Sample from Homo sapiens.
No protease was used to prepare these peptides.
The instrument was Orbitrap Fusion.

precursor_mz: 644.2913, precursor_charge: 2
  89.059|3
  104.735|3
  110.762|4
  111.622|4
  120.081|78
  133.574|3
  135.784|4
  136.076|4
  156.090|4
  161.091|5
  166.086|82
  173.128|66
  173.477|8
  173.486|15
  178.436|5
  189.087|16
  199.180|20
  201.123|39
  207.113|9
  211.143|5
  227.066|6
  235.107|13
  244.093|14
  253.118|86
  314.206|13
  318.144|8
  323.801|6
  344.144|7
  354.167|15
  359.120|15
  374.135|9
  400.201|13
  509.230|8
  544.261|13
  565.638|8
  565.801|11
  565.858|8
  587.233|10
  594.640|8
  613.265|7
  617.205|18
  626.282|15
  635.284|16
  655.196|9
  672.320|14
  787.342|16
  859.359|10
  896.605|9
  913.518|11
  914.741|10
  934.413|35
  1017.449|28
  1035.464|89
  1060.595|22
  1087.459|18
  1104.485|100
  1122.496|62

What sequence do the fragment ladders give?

Precursor neutral mass is 1286.568 Da (m/z 644.2913, charge state 2+).

Reading from the C-terminal end, the y series starts at water plus a proton (19.018):
y1 166.086: +147.068 = F
y2 253.118: +87.032 = S
y3 354.167: +101.049 = T
y(n) 1087.459: +733.292 = an open gap
What is left from the last y ion to MH+: 200.12 = a gap that fits L/I + S, or T + V (order open)

b series from the N-terminal end, starting value H+ (1.007):
b2 201.123: +200.116 = a gap that fits L/I + S, or T + V (order open)
b3 314.206: +113.083 = L/I
b5 544.261: +230.055 = tentatively D + D
b6 672.320: +128.059 = Q
b7 787.342: +115.022 = D
b8 934.413: +147.071 = F
b9 1035.464: +101.051 = T
b10 1122.496: +87.032 = S
Delta mass, final b ion to full peptide (MH+ minus water): 147.07 = F

From these steps alone: <200.116>L<230.055>QDFTSF. L = Leu or Ile.

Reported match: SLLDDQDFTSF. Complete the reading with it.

200.116 = SL (calculated 200.116)
230.055 = DD (calculated 230.054)
Calculated mass 1286.567 Da; observed 1286.568 Da.

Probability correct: 99%
Labelled peaks: Imm-F (120.081); internal-TS-CO (161.091); y_1 (166.086); a_2 (173.128); internal-TS (189.087); b_2 (201.123); y_2-H2O (235.107); internal-DQ (244.093); y_2 (253.118); b_3 (314.206); internal-LDD (344.144); y_3 (354.167); internal-DDQ (359.120); b_5 (544.261); precursor-H2O^2 (635.284); b_6 (672.320); b_7 (787.342); b_8 (934.413); b_9-H2O (1017.449); b_9 (1035.464); y_9 (1087.459); b_10-H2O (1104.485); b_10 (1122.496)